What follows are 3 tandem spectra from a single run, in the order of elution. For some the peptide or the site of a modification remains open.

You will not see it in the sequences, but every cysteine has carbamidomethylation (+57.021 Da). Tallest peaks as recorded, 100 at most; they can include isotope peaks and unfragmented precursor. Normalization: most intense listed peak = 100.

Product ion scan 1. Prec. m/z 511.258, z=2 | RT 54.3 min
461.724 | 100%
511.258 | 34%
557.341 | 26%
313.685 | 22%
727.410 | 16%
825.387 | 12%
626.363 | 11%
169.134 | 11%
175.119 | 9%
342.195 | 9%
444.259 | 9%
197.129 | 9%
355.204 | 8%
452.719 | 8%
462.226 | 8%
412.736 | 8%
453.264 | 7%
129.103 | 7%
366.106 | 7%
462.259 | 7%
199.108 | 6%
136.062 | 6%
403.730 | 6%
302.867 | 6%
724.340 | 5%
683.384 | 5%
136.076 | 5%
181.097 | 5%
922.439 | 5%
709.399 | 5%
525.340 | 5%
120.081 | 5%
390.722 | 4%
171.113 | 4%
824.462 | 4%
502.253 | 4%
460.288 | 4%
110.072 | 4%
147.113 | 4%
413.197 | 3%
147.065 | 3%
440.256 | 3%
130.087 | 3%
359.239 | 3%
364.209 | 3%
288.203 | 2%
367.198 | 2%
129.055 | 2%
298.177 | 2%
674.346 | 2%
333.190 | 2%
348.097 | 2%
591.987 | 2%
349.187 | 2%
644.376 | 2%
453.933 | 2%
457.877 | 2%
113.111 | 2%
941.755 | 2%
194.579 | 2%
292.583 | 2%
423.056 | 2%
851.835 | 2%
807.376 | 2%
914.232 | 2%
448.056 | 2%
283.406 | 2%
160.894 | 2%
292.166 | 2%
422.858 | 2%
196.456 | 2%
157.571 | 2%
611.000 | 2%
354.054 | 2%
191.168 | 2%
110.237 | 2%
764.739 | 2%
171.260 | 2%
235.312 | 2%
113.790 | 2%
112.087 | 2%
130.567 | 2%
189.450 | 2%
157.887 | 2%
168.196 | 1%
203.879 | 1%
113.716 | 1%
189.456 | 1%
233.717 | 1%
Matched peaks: 175.119 y1 | 288.203 y2 | 359.239 y3 | 460.288 y4 | 557.341 y5 | 724.340 y6 | 825.387 y7 | 413.197 y7^2+ | 922.439 y8 | 461.724 y8^2+ | 197.129 b2 | 298.177 b3 | 626.363 y6-H3PO4 | 313.685 y6-H3PO4^2+ | 727.410 y7-H3PO4 | 807.376 y7-H2O | 364.209 y7-H3PO4^2+ | 824.462 y8-H3PO4 | 412.736 y8-H3PO4^2+ | 452.719 y8-H2O^2+ | 367.198 b4-H3PO4 | 169.134 a2 | 502.253 prec-H2O^2+ | 511.258 prec^2+ | 171.113 int. PT-CO | 181.097 int. PT-H2O | 199.108 int. PT | 348.097 int. PTS[Phospho]-H2O | 366.106 int. PTS[Phospho] | 112.087 Imm-R-NH3 | 462.226 y8^2+ iso1
Candidate: VPTS[Phospho]PTAIR - confident, 99%
Chemical formula: C41H73N12O16P; Intensity explained: 66%; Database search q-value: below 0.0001; Protein: Cullin-associated NEDD8-dissociated protein 2 (CAND2, O75155); Measured neutral mass: 1020.501 Da; Order taken from the database: none

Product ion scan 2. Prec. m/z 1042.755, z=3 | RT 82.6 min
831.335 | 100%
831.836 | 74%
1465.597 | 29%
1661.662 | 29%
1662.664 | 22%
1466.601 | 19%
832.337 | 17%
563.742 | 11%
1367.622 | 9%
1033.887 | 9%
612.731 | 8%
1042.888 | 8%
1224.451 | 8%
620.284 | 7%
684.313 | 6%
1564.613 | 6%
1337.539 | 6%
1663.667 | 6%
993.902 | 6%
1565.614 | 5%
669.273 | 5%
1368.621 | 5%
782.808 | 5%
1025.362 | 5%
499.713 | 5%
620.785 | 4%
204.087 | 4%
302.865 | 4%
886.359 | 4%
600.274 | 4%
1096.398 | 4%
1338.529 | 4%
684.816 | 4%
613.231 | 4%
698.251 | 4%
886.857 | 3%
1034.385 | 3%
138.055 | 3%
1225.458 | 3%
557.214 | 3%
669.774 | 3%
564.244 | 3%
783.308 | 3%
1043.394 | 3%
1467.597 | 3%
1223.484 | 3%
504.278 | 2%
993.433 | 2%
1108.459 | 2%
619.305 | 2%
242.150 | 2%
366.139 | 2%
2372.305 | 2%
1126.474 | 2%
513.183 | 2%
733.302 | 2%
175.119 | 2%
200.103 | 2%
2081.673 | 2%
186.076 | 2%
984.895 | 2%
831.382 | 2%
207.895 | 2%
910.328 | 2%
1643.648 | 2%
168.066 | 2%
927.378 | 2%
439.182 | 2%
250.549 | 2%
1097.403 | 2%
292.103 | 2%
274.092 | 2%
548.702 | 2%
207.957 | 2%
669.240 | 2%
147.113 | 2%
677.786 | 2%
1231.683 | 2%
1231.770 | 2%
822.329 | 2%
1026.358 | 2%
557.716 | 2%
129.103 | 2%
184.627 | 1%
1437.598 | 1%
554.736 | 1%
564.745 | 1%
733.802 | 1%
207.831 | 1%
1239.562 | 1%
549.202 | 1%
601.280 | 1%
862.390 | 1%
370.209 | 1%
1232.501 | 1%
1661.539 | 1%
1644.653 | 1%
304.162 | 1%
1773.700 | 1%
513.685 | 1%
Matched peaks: 175.119 y1 | 304.162 y2 | 504.278 y4 | 619.305 y5 | 862.390 y7 | 993.433 y8 | 1108.459 y9 | 554.736 y9^2+ | 1223.484 y10 | 1564.613 y13 | 782.808 y13^2+ | 1661.662 y14 | 831.335 y14^2+ | 698.251 b6 | 910.328 b8 | 1025.362 b9 | 513.183 b9^2+ | 1096.398 b10 | 548.702 b10^2+ | 1224.451 b11 | 612.731 b11^2+ | 1337.539 b12 | 669.273 b12^2+ | 1465.597 b13 | 733.302 b13^2+ | 1643.648 y14-H2O | 822.329 y14-H2O^2+ | 600.274 b6-H3PO4 | 927.378 b9-H3PO4 | 499.713 b10-H3PO4^2+ | 1126.474 b11-H3PO4 | 563.742 b11-H3PO4^2+ | 1239.562 b12-H3PO4 | 620.284 b12-H3PO4^2+ | 1367.622 b13-H3PO4 | 684.313 b13-H3PO4^2+ | 886.359 b16-NH3^2+ | 1437.598 a13 | 200.103 int. AQ | 242.150 int. QL | 370.209 int. QLQ | 439.182 int. PPED | 669.240 int. PPEDDD | 513.685 b9^2+ iso1 | 549.202 b10^2+ iso1 | 564.244 b11-H3PO4^2+ iso1 | 564.745 b11-H3PO4^2+ iso2 | 601.280 b6-H3PO4 iso1 | 613.231 b11^2+ iso1 | 620.785 b12-H3PO4^2+ iso1 | 669.774 b12^2+ iso1 | 684.816 b13-H3PO4^2+ iso1 | 733.802 b13^2+ iso1 | 783.308 y13^2+ iso1 | 831.836 y14^2+ iso1 | 832.337 y14^2+ iso2 | 886.857 b16-NH3^2+ iso1 | 1026.358 b9 iso1 | 1097.403 b10 iso1 | 1225.458 b11 iso1 | 1368.621 b13-H3PO4 iso1 | 1466.601 b13 iso1 | 1467.597 b13 iso2 | 1565.614 y13 iso1 | 1644.653 y14-H2O iso1 | 1662.664 y14 iso1 | 1663.667 y14 iso2
Candidate: TSRGS[Phospho]EPDDAQLQPPEDDDMNEDTVER - possible, 50%; TS[Phospho]RGSEPDDAQLQPPEDDDMNEDTVER - possible, 40%; T[Phospho]SRGSEPDDAQLQPPEDDDMNEDTVER - unlikely, 10%
Protein: RELT-like protein 2 (RELL2, Q8NC24); Measured neutral mass: 3125.243 Da

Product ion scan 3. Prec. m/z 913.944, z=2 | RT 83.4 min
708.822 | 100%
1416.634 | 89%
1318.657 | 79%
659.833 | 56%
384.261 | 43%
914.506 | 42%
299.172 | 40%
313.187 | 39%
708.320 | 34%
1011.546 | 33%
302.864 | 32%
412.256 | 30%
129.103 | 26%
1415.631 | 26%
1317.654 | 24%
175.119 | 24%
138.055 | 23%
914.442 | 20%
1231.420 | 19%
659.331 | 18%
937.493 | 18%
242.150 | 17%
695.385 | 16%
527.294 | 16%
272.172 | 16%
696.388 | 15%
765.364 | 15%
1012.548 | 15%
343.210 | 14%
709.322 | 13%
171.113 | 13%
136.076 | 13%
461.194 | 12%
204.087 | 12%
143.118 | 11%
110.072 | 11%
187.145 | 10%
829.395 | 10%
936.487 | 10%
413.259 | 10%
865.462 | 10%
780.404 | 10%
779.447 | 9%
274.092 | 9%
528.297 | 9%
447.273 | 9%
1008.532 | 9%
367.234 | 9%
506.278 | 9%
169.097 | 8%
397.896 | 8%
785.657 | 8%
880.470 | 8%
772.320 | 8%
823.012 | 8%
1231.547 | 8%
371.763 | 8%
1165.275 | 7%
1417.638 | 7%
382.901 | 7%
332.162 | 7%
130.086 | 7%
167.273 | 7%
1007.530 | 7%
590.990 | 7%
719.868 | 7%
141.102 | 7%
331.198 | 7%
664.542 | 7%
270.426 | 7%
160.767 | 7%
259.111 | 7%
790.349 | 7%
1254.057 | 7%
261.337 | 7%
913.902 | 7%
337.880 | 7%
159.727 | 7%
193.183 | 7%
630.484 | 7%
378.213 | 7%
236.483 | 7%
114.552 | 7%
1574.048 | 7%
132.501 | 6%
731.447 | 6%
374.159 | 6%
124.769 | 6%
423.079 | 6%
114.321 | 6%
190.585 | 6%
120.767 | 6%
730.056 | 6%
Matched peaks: 175.119 y1 | 343.210 y3 | 527.294 y5 | 695.385 y7 | 936.487 y10 | 1007.530 y11 | 1231.547 y13 | 1415.631 y15 | 708.320 y15^2+ | 171.113 b2 | 242.150 b3 | 299.172 b4 | 412.256 b5 | 1317.654 y15-H3PO4 | 659.331 y15-H3PO4^2+ | 143.118 a2 | 384.261 a5 | 413.259 b5 iso1 | 528.297 y5 iso1 | 1008.532 y11 iso1
Candidate: AVAGLPSGS[Phospho]AGPSPAPSPAR - probable, 95%
Chemical formula: C75H124N23O28P; Intensity explained: 26%; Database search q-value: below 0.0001; Protein: Caskin-1 (CASKIN1, Q8WXD9); Measured neutral mass: 1825.873 Da; Order taken from the database: A1-V2, P6-S7, G8-S9, G11-S13, P14-A15, P16-S17, P18-A19

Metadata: organism=Homo sapiens. Protein cleavage by trypsin. Spectra from Q Exactive HF, fragmentation method HCD.